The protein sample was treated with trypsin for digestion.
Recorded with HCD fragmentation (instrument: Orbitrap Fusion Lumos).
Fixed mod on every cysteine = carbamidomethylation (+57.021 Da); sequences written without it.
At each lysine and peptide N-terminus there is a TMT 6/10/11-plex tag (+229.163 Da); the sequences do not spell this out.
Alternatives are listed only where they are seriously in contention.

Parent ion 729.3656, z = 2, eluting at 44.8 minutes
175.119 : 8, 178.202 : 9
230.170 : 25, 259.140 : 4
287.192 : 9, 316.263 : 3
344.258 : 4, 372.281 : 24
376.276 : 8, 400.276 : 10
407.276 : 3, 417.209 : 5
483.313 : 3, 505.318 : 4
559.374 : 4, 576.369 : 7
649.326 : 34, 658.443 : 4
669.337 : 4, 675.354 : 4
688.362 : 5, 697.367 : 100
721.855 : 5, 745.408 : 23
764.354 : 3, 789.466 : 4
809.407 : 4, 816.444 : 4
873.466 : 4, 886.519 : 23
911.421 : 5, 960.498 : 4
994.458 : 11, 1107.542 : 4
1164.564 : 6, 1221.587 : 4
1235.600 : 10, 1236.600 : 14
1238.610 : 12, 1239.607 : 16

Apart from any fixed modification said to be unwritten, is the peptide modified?
Yes, oxidation on M3.

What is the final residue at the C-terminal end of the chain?
Residue: arginine (R).

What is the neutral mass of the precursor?
Taking the proton mass 1.00728 off the m/z and then multiplying by 2 gives 1456.717 Da.

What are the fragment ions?
y1+ at 175.12, y7+ at 649.33, y8+ at 764.35, y9+ at 911.42, b1+ at 287.19, b2+ at 400.28, b5+ at 809.41, y2-NH3+ at 259.14, y4-NH3+ at 417.21, y10-CH4SO+ at 994.46, b3-CH4SO+ at 483.31, b5-CH4SO+ at 745.41, b6-CH4SO+ at 816.44, b7-CH4SO+ at 873.47, b8-CH4SO+ at 960.50, b9-H2O+ at 1107.54, b10-H2O+ at 1164.56, a2+ at 372.28, p-CH4SO++ at 697.37, tag ion at 230.17

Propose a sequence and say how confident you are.
GIM(+15.99)FDAGSTGTR [0.99]

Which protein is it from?
Ectonucleoside triphosphate diphosphohydrolase 5 (Entpd5, Q9WUZ9), residues 49 to 60 (other genes whose proteins hold it: 1).

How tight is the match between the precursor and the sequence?
Calculation gives m/z 729.3664, hence an error of -1.1 ppm.

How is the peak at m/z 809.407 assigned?
m/z 809.407 = b5+; the first 5 residues (GIMFD), charge 1+.